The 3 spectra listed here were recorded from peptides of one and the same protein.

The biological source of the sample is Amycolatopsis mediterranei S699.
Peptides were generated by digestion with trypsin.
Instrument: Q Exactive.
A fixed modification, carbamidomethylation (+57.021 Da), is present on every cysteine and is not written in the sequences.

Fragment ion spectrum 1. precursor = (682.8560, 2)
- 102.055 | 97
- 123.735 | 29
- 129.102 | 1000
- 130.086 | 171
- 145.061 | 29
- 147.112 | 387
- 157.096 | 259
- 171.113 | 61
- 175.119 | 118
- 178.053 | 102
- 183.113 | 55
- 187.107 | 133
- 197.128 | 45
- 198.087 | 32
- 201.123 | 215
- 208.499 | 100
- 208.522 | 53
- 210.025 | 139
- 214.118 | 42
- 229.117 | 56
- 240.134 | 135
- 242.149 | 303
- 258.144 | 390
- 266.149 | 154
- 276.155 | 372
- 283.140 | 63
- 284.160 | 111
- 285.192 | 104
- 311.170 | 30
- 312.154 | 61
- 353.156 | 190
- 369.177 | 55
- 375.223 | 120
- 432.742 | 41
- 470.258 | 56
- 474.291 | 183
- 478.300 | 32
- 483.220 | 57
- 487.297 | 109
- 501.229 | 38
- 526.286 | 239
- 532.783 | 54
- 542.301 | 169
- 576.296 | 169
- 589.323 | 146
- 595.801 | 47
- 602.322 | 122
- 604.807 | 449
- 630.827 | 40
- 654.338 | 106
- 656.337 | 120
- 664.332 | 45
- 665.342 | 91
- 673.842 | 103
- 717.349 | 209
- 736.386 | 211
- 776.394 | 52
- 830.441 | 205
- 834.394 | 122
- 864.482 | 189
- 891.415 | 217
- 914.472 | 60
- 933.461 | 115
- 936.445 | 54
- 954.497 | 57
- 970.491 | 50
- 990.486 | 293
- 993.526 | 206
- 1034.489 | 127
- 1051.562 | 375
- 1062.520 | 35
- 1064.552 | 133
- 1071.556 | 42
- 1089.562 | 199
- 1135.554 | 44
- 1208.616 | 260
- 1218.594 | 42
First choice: GVGSAEKFDVVEK, probability 0.99
Assigned peaks:
y1 +K 147.112
y2 +E 276.155
y3 +V 375.223
y4 +V 474.291
y5 +D 589.323
y6 +F 736.386
y7 +K 864.482
y7²⁺ 432.742
y8 +E 993.526
y9 +A 1064.552
y9²⁺ 532.783
y10²⁺ +S 576.296
y11 +G 1208.616
y11²⁺ 604.807
y12²⁺ +V 654.338
b2 +GV 157.096
b3 +G 214.118
b6 +SAE 501.229
b8 +KF 776.394
b9 +D 891.415
b10 +V 990.486
b11 +V 1089.562
b12 +E 1218.594
y1-NH3 130.086
y2-H2O 258.144
y11-H2O²⁺ 595.801
b4-H2O 283.140
b6-H2O 483.220
b11-H2O 1071.556
a2 129.102
precursor-H2O²⁺ 673.842
int GS 145.061
int VE-CO 201.123
int VE 229.117
imm. E 102.055

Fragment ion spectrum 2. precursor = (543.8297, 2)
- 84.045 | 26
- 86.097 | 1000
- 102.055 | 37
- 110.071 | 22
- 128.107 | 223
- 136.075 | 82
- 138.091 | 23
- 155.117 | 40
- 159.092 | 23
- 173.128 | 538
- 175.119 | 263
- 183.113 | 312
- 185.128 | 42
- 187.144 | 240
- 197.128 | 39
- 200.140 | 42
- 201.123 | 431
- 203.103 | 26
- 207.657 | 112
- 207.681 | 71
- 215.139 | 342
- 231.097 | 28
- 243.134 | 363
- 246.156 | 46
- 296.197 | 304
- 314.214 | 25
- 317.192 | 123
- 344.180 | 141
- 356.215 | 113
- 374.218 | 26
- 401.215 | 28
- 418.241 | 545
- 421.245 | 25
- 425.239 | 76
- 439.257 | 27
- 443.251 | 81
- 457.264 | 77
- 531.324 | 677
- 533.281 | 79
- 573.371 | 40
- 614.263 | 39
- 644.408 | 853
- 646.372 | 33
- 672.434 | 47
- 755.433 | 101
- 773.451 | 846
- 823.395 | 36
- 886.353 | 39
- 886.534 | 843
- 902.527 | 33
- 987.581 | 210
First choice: VTLELLTAAR, probability 0.99
Assigned peaks:
y1 +R 175.119
y2 +A 246.156
y3 +A 317.192
y4 +T 418.241
y5 +L 531.324
y6 +L 644.408
y7 +E 773.451
y8 +L 886.534
y9 +T 987.581
b2 +VT 201.123
b4 +LE 443.251
y4-NH3 401.215
y7-H2O 755.433
b2-H2O 183.113
b3-H2O 296.197
b4-H2O 425.239
a2 173.128
int TL-CO 187.144
int TL-H2O 197.128
int TL 215.139
int LE 243.134
int TLE 344.180
int LEL 356.215
int TLEL 457.264
imm. E-H2O 84.045
imm. L/I 86.097
imm. E 102.055

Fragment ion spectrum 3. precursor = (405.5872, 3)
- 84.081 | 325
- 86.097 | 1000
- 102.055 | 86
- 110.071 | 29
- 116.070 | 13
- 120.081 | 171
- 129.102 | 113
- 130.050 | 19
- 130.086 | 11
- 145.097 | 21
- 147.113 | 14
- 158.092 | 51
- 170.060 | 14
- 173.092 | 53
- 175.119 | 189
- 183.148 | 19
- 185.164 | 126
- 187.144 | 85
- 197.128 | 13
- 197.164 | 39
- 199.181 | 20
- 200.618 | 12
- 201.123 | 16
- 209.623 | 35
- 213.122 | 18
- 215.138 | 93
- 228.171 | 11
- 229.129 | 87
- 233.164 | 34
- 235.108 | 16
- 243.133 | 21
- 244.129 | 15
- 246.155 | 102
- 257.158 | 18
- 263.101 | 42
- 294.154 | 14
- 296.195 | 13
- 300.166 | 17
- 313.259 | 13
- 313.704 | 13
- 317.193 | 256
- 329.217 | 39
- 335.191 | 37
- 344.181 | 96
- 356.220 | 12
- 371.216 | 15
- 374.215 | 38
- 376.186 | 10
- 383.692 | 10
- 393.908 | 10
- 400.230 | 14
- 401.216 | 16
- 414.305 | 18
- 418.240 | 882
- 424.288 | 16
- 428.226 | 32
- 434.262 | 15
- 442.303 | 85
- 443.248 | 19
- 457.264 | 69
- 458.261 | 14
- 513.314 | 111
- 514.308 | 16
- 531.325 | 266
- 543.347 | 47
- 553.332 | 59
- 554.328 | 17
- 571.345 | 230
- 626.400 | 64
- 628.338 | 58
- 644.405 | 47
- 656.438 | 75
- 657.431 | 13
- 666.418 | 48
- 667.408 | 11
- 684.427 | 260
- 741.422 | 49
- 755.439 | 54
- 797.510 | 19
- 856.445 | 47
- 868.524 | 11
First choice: KVTLELLTAAR, probability 0.99
Assigned peaks:
y1 +R 175.119
y2 +A 246.155
y3 +A 317.193
y4 +T 418.240
y4²⁺ 209.623
y5 +L 531.325
y6 +L 644.405
b2 +KV 228.171
b3 +T 329.217
b4 +L 442.303
b5 +E 571.345
b6 +L 684.427
b7 +L 797.510
y1-NH3 158.092
y2-NH3 229.129
y3-NH3 300.166
y4-H2O 400.230
y4-NH3 401.216
y4-H2O²⁺ 200.618
y5-H2O 513.314
y5-H2O²⁺ 257.158
y6-H2O 626.400
y6-H2O²⁺ 313.704
y7-H2O 755.439
y8-H2O 868.524
b4-H2O 424.288
b5-H2O 553.332
b6-H2O 666.418
b6-NH3 667.408
a4 414.305
a5 543.347
int TA-CO 145.097
int TA 173.092
int TL-CO 187.144
int TL-H2O 197.128
int VT 201.123
int TL 215.138
int LE 243.133
int TAA 244.129
int TLE 344.181
int VTLE 443.248
int TLEL 457.264
imm. K-NH3 84.081
imm. L/I 86.097
imm. E 102.055
Apparently also in the isolation window: VLFDLGHVTSK [z=3] - y1 147.113, y3 335.191, y4 434.262, y6 628.338, y7 741.422, y8 856.445

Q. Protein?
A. Electron transfer flavoprotein alpha subunit (RAM_08405, A0A9R0NT91).

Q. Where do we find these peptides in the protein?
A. KVTLELLTAAR (17-27), VTLELLTAAR (18-27), GVGSAEKFDVVEK (208-220).

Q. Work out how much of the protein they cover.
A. 24 of 319 amino acid residues (8%).